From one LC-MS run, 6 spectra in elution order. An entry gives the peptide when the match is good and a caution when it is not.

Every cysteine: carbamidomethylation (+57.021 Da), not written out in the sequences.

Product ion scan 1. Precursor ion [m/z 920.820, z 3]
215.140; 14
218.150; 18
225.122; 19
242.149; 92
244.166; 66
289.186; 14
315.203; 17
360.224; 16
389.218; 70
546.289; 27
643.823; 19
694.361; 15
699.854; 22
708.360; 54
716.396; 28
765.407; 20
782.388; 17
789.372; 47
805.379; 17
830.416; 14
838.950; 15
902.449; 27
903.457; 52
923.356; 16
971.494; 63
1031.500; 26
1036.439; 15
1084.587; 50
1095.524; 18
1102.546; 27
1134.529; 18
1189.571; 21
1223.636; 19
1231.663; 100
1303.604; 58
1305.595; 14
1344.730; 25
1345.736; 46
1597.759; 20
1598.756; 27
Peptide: KAFEEAEKNSPAIIFIDEIDAIAPK selected as M+1 (0.90)
Marked peaks: 244.166 y2+, 315.203 y3+, 699.854 b13-NH3++, 708.360 b13++, 805.379 b7+, 971.494 y9+, 1084.587 y10+, 1134.529 b10+, 1231.663 y11+, 1344.730 y12+, 1345.736 y12+ isotope

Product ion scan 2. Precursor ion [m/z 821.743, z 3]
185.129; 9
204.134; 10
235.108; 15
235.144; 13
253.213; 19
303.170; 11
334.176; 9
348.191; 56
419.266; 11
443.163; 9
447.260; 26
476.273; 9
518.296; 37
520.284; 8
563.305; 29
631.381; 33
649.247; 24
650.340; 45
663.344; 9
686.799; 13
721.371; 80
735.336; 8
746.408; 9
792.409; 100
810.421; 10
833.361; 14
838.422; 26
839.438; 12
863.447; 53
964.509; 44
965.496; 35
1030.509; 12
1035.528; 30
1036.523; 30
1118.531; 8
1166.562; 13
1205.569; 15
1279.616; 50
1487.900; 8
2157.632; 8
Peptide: LAYVALDFEQEM(ox)ATAAASSSLEK selected as M+2 (0.90)
Marked peaks: 185.129 b2+, 235.108 int AY, 334.176 int AYV, 348.191 b3+, 419.266 a4+, 447.260 b4+, 476.273 y4+, 518.296 b5+, 563.305 y5+, 631.381 b6+, 650.340 y6+, 721.371 y7+, 746.408 b7+, 792.409 y8+, 863.447 y9+, 964.509 y10+, 1035.528 y11+, 1036.523 y11+ isotope, 1279.616 b11+

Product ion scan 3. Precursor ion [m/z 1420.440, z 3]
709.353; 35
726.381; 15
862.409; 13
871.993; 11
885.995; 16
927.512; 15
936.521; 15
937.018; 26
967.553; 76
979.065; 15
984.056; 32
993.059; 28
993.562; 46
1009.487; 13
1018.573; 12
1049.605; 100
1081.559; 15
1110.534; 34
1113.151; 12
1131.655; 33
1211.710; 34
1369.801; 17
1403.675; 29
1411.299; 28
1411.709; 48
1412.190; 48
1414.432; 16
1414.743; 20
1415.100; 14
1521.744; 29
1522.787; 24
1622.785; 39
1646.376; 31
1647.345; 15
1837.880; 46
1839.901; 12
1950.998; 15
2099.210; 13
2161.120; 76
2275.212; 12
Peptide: GLDVNNIKIPVIGGHSGVTILPLLSQTTPNVTFTQDELEK selected as M+1 (0.90)
Marked peaks: 709.353 b7-NH3+, 726.381 b7+, 862.409 y7+, 885.995 b18++, 927.512 b19-H2O++, 936.521 b19++, 937.018 b19++ isotope, 967.553 b9+, 984.056 b20-H2O++, 993.059 b20++, 993.562 b20++ isotope, 1009.487 y8+, 1049.605 b21++, 1110.534 y9+, 1403.675 y12-NH3+, 1411.299 b28-NH3++, 1414.432 parent-NH3+++, 1521.744 y13+, 1622.785 y14+, 1646.376 y31++, 1837.880 y16+, 1950.998 y17+, 2161.120 y19+

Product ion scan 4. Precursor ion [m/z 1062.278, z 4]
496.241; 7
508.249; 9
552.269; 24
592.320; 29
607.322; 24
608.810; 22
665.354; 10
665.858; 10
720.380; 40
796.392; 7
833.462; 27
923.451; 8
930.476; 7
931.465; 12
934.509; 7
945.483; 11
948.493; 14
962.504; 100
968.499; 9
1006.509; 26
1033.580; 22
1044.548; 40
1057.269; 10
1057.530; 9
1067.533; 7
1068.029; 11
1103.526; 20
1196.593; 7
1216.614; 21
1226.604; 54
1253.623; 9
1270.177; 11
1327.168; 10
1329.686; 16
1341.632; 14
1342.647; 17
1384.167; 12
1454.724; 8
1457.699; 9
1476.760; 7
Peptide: EGAMSRPFGVALLFGGFDEKGPQLFHLDPSGTFIQYDAK selected as M+3 (0.85); or other (0.15)
Marked peaks: 496.241 y4+, 552.269 b11++, 608.810 b12++, 665.354 b13++, 665.858 b13++ isotope, 796.392 y14++, 930.476 b26+++, 1006.509 b28+++, 1057.269 parent-NH3++++, 1067.533 y19++, 1068.029 y19++ isotope, 1103.526 b11+, 1196.593 b23++, 1216.614 b12+, 1226.604 y11+, 1253.623 y22++, 1327.168 y23++, 1329.686 b13+, 1341.632 y12+, 1342.647 b37+++, 1384.167 y25++, 1454.724 y13+, 1457.699 y26++, 1476.760 b14+

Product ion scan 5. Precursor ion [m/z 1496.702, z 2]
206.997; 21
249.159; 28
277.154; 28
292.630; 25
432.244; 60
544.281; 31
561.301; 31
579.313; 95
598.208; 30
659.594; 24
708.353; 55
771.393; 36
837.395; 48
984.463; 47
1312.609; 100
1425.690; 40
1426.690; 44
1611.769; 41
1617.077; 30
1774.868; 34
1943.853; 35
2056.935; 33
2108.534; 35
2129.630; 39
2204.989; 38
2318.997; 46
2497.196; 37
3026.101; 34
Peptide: LYIGNLNFNSDEGEIEQAFEEFGVEK selected as M+1 (0.60); or LYIGNLNFN(deam)SDEGEIEQAFEEFGVEK (0.20); or LYIGNLN(deam)FNSDEGEIEQAFEEFGVEK (0.10)
Marked peaks, taking the likeliest candidate: 249.159 a2+, 277.154 b2+, 432.244 y4+, 544.281 b5-NH3+, 561.301 b5+, 579.313 y5+, 708.353 y6+, 771.393 b7-NH3+, 837.395 y7+, 984.463 y8+, 1312.609 y11+, 1425.690 y12+, 1426.690 y12+ isotope, 1611.769 y14+, 2056.935 y18+

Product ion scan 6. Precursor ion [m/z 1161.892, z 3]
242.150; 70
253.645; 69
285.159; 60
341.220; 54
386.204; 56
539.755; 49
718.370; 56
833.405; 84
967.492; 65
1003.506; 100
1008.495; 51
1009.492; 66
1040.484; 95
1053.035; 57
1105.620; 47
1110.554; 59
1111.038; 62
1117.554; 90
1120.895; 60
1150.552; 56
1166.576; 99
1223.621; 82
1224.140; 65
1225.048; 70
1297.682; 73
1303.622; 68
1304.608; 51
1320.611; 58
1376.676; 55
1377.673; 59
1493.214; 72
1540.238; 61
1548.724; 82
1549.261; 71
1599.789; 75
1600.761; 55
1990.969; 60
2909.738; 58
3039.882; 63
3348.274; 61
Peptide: GNLTNDDCFIIDLGLELFQWNGIDANKEEK selected as M+2 (0.55); or GNLTNDDCFIIDLGLELFQWN(deam)GIDANKEEK selected as M+1 (0.15); or GNLTNDDCFIIDLGLELFQ(deam)WNGIDANKEEK selected as M+1 (0.10); or other (0.20)
Marked peaks, taking the likeliest candidate: 285.159 b3+, 386.204 b4+, 718.370 y6+, 833.405 y7+, 967.492 y16++, 1003.506 y9+, 1117.554 y10+, 1166.576 y20++, 1303.622 y11+, 1376.676 y23++, 1540.238 y26-NH3++, 1548.724 b14+, 1990.969 y17+

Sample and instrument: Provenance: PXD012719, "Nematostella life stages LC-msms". The material is from Nematostella vectensis. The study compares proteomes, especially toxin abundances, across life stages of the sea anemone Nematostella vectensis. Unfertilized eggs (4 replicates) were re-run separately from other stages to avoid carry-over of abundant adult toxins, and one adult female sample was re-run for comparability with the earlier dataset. The digest was prepared with trypsin. Mass spectrometer Q Exactive, fragmentation HCD.